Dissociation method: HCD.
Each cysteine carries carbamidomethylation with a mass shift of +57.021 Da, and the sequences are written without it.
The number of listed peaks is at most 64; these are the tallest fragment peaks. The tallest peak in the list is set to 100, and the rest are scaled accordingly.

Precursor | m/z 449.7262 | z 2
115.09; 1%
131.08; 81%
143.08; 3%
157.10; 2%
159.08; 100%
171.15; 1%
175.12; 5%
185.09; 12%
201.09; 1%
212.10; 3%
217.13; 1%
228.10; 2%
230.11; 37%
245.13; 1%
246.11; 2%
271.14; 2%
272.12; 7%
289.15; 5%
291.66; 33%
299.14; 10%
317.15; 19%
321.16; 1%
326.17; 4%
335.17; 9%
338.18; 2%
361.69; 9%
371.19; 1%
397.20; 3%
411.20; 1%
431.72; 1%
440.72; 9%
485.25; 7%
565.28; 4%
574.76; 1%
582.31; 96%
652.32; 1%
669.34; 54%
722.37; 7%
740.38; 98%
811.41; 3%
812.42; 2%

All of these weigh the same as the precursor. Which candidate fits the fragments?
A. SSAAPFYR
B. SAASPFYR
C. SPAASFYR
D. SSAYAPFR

B

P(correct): 0.99
Peak identities: 115.09: internal AA-CO, 131.08: a2, 143.08: internal AA, 157.10: internal SP-CO, 159.08: b2, 175.12: y1, 185.09: internal SP, 212.10: b3-H2O, 217.13: internal PF-CO, 230.11: b3, 245.13: internal PF, 289.15: a4, 291.66: y4^2+, 299.14: b4-H2O, 317.15: b4, 321.16: y2-NH3, 326.17: y5-H2O^2+, 335.17: y5^2+, 338.18: y2, 361.69: y6-H2O^2+, 397.20: y7-H2O^2+, 440.72: precursor-H2O^2+, 485.25: y3, 565.28: y4-NH3, 582.31: y4, 669.34: y5, 722.37: y6-H2O, 740.38: y6, 811.41: y7